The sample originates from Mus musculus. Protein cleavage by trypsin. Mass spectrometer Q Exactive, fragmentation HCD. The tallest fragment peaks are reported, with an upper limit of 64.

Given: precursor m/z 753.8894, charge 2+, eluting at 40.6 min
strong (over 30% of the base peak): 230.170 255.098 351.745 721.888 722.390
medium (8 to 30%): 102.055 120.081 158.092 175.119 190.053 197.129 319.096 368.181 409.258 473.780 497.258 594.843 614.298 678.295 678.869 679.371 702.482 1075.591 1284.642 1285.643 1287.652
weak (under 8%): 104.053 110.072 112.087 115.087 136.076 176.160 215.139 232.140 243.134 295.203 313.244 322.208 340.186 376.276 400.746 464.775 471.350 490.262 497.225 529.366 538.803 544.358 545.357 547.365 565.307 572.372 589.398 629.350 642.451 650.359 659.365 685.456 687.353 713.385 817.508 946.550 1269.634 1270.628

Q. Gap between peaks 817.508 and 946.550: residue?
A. The observed gap, 129.042, agrees with the residue mass of glutamate (E), 129.043.

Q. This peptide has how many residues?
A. Length: 10 residues.

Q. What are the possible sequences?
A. (+42.01)-M(+15.99)ELEEDLK(+229.16)GR
Probability: 0.99

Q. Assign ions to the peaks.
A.
E immonium 102.055
M immonium 104.053
R-NH3 immonium 112.087
y1-NH3 158.092
y1 175.119
b1 190.053
tag ion 230.170
y2 232.140
b2-CH4SO 255.098
b2 319.096
b3-CH4SO 368.181
y5-NH3^2 400.746
y5^2 409.258
y6-H2O^2 464.775
y6^2 473.780
b4-CH4SO 497.225
y3-NH3 572.372
y3 589.398
y8^2 594.843
y9-H2O^2 650.359
y9^2 659.365
y4-NH3 685.456
y4 702.482
precursor-CH4SO^2 721.888
precursor-CH4SO^2 isotope 722.390
y5 817.508
y6 946.550
y7 1075.591

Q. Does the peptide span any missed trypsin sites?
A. n = 1; after K8.

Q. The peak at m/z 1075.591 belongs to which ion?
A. What appears at m/z 1075.591 is y7, namely the last 7 residues (EEDLKGR), charge 1+.

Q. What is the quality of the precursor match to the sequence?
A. The calculated m/z equals 753.8872; accordingly, the error equals +2.9 ppm.

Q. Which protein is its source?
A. ATP-dependent translocase ABCB1 (Abcb1a, P21447), residues 1 to 10.